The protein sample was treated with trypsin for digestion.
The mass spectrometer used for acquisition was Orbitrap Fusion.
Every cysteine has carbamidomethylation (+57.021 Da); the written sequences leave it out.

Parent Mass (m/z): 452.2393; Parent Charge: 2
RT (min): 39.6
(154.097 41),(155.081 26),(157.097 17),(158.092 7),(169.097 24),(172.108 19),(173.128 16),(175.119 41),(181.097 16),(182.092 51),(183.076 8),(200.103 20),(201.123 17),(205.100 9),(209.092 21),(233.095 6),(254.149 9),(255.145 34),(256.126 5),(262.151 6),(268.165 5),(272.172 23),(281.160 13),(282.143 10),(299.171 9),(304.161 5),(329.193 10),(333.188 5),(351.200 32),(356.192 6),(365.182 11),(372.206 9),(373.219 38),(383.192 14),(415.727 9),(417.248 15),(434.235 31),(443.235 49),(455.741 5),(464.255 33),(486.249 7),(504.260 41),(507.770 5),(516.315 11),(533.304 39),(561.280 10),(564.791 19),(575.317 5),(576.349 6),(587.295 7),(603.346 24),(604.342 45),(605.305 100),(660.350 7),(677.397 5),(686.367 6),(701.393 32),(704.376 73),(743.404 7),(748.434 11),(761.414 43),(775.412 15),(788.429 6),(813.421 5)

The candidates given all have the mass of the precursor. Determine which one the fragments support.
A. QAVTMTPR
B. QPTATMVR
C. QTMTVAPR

A
For the b and y ions, the match counts are 9 for A, 2 for B and 4 for C.

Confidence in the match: 99%
Annotation:
  158.092 y1-NH3
  172.108 a2
  173.128 internal VT-CO
  175.119 y1
  182.092 b2-H2O
  183.076 b2-NH3
  200.103 b2
  201.123 internal VT
  205.100 internal TM-CO
  233.095 internal TM
  255.145 y2-NH3
  272.172 y2
  281.160 b3-H2O
  282.143 b3-NH3
  299.171 b3
  356.192 y3-NH3
  373.219 y3
  383.192 b4-NH3
  443.235 prec-H2O²⁺
  486.249 y4-H2O
  504.260 y4
  587.295 y5-H2O
  605.305 y5
  686.367 y6-H2O
  704.376 y6
  775.412 y7
Probable co-eluting peptide: AAGTSVIER, charge 2, m/z 452.25; its peaks: y2 304.161, y3 417.248, y4 516.315, y5 603.346, y7 761.414